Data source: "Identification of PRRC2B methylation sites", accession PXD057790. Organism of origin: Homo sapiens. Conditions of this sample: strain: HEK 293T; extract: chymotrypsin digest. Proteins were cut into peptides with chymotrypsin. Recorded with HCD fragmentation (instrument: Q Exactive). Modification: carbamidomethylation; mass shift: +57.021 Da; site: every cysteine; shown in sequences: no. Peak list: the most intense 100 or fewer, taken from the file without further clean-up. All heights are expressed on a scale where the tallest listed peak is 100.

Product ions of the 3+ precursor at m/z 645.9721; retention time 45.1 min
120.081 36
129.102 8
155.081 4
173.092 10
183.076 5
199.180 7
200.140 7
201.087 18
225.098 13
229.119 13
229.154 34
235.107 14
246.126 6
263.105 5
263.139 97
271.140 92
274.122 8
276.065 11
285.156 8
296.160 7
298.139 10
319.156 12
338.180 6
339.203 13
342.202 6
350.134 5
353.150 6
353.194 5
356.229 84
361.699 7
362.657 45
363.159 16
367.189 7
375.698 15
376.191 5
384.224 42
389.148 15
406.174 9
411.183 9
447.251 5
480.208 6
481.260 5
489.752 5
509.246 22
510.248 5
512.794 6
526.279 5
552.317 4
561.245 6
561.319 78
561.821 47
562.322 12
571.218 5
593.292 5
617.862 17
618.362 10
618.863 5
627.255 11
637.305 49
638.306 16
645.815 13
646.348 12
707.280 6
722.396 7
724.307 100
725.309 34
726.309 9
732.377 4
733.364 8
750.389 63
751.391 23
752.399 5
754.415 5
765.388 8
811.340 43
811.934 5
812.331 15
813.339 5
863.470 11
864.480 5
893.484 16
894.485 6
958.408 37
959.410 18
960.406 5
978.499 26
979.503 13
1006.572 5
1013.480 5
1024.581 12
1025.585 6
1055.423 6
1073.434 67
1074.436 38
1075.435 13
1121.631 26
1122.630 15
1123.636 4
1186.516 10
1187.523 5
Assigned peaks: 338.180 = y2 +RY; 627.255 = y4 +CE; 724.307 = y5 +P; 362.657 = y5 2+; 811.340 = y6 +S; 406.174 = y6 2+; 958.408 = y7 +F; 1073.434 = y8 +D; 1186.516 = y9 +I; 225.098 = b2 +SH; 509.246 = b5 +QGV; 637.305 = b6 +Q; 319.156 = b6 2+; 750.389 = b7 +L; 375.698 = b7 2+; 863.470 = b8 +I; 978.499 = b9 +D; 489.752 = b9 2+; 707.280 = y5-NH3; 1055.423 = y8-H2O; 732.377 = b7-H2O; 733.364 = b7-NH3; 367.189 = b7-NH3 2+; 722.396 = a7; 229.119 = int ID; 235.107 = int FS; 263.105 = int DF; 285.156 = int QGV; 342.202 = int LID; 350.134 = int DFS; 120.081 = imm. F; 363.159 = y5 2+ isotope; 510.248 = b5 isotope; 638.306 = b6 isotope; 725.309 = y5 isotope; 726.309 = y5 2nd isotope; 751.391 = b7 isotope; 752.399 = b7 2nd isotope; 864.480 = b8 isotope; 959.410 = y7 isotope; 960.406 = y7 2nd isotope; 979.503 = b9 isotope; 1074.436 = y8 isotope; 1075.435 = y8 2nd isotope; 1187.523 = y9 isotope
ID: SHQGVQLIDFSPCERY
Estimated confidence: almost certain, 99%
Other candidates: none
Precursor error: -0.0 ppm; Backbone bonds with an ion: 10 of 15; From protein: Eukaryotic translation initiation factor 3 subunit B (EIF3B, P55884); Precursor neutral mass: 1934.894 Da